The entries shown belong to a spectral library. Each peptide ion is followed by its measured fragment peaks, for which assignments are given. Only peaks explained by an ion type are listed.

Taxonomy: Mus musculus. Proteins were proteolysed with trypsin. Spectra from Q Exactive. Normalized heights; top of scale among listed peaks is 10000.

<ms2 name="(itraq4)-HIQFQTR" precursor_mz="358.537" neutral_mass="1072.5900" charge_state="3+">
<mass_to_charge>101.071 110.071 112.087 120.081 141.587 145.108 158.092 175.119 254.173 259.140 262.159 276.134 276.166 282.168 386.214 387.198 395.253 404.225 523.311 534.267 551.294 662.326 679.350</mass_to_charge>
<intensity>3145 600 853 10000 710 4053 5093 7524 1328 2102 471 1260 3794 7280 943 4419 1405 3354 512 529 3042 2010 470</intensity>
<ion>"imm. Q" "imm. H" "imm. R-NH3" "imm. F" "b1++" "whole tag" "y1-NH3" "y1" "a1" "y2-NH3" "b3++" "int(QF)" "y2" "b1" "y3-H2O" "y3-NH3" "b2" "y3" "b3" "y4-NH3" "y4" "y5-NH3" "y5"</ion>
</ms2>
Match confidence: near certain, 99%

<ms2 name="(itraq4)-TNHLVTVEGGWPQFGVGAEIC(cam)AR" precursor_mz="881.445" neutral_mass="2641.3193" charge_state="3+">
<mass_to_charge>101.071 110.071 120.081 129.066 145.108 158.092 159.092 173.128 175.119 198.124 201.123 226.119 246.156 249.133 258.108 305.675 355.209 360.200 365.194 373.187 389.160 396.728 405.733 406.186 430.208 446.261 469.264 497.259 519.270 519.787 582.348 610.343 648.312 681.415 709.411 719.352 776.372 792.449 810.459 875.440 891.519 909.532 932.462 1038.573 1079.530 1095.589 1152.613 1190.564 1207.589 1304.641</mass_to_charge>
<intensity>643 1143 1484 580 1381 619 9292 918 2742 2007 913 6997 1422 674 927 1930 1110 1367 1725 1099 2067 3730 1556 1155 969 684 4963 10000 3015 678 2769 7734 1088 796 5781 1598 6719 4426 977 1677 1536 608 7510 914 6719 593 1608 1410 1398 4722</intensity>
<ion>"imm. Q" "imm. H" "imm. F" "int(GA)" "whole tag" "y1-NH3" "imm. W" "int(VT-CO)" "y1" "int(PQ-CO)" "int(VT)" "int(PQ)" "b1" "b3++" "int(GAE)" "b4++" "b5++" "b2" "int(NHL)" "int(PQF)" "y3-NH3" "b6-H2O++" "b6++" "y3" "int(PQFG)" "b7-H2O++" "a3" "b3" "y4" "b8++" "a4" "b4" "y5" "a5" "b5" "y6" "y7" "b6-H2O" "b6" "y8" "b7-H2O" "b7" "y9" "b8" "y10" "b9" "b10" "y11-NH3" "y11" "y12"</ion>
</ms2>
Match confidence: near certain, 99%